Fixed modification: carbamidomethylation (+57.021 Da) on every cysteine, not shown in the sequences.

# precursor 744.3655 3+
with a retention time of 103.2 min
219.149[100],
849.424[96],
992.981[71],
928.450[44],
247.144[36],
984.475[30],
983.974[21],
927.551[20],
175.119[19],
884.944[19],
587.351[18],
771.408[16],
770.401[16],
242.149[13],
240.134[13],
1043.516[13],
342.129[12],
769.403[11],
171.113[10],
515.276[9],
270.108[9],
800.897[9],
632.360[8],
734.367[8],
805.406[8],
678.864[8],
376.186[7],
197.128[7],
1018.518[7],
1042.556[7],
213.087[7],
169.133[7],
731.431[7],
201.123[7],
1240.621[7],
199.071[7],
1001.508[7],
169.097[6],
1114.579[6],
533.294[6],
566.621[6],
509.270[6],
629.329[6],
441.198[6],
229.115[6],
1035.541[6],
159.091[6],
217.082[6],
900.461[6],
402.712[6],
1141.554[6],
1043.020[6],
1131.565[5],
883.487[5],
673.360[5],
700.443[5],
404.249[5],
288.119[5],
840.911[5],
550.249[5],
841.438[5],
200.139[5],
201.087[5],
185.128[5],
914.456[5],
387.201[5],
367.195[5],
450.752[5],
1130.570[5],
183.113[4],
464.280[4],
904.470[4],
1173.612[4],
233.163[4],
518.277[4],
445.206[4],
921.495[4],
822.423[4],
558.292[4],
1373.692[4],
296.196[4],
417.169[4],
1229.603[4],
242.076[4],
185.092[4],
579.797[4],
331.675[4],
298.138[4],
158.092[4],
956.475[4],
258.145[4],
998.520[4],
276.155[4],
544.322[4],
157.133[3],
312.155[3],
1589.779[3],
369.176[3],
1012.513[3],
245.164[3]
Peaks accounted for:
a2 219.149
y15++ 849.424
y18++ 992.981
b2 247.144
b18-H2O++ 984.475
y18-H2O++ 983.974
y1 175.119
y16++ 884.944
int. PDE 342.129
y9++ 515.276
int. ESA-H2O 270.108
y14++ 800.897
y12++ 678.864
b3 376.186
int. PD 213.087
y11-NH3 1240.621
int. ES-H2O 199.071
int. AP 169.097
y11++ 629.329
int. PDEV 441.198
int. ES 217.082
y10-NH3 1141.554
y6 673.360
int. ESA 288.119
y15-NH3++ 840.911
int. EA 201.087
int. LA 185.128
y8++ 450.752
b4-H2O 445.206
int. PD-CO 185.092
y10++ 579.797
y1-NH3 158.092
y5 544.322
int. LA-CO 157.133
y9-NH3 1012.513
Top candidate: FVESAPDEVVEEARENLAAR (0.99)
Modified residues: none
Calculated monoisotopic mass: 2230.0866 Da
Mass error: -5.3 ppm
Bonds covered: 13 of 19
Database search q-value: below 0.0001
Source protein: Valine--tRNA ligase (valS, Q5LP30)
Location: 983-1002
Order not fixed by the main ion series: F1-V2, D7-E8, A13-R14, N16-A19
Looks chimeric with: QVAMHIAAVNPAALSEAEMDPVVVEKEK, 4+, precursor 744.88. Ions: y2 276.155, y3 404.249, y4 533.294, y5 632.360, y6 731.431, b8 822.423, b9 921.495, y8 927.551, b10 1035.541, y10 1173.612, y12 1373.692, y14 1589.779

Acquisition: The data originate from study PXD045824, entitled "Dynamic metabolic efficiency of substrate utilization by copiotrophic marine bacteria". The study's record names Alteromonas macleodii and Ruegeria pomeroyi DSS-3. Recorded for this sample: strain: DSS-3; material: cells; medium: acetate. Digestion: trypsin. Mass spectrometer: Orbitrap Fusion.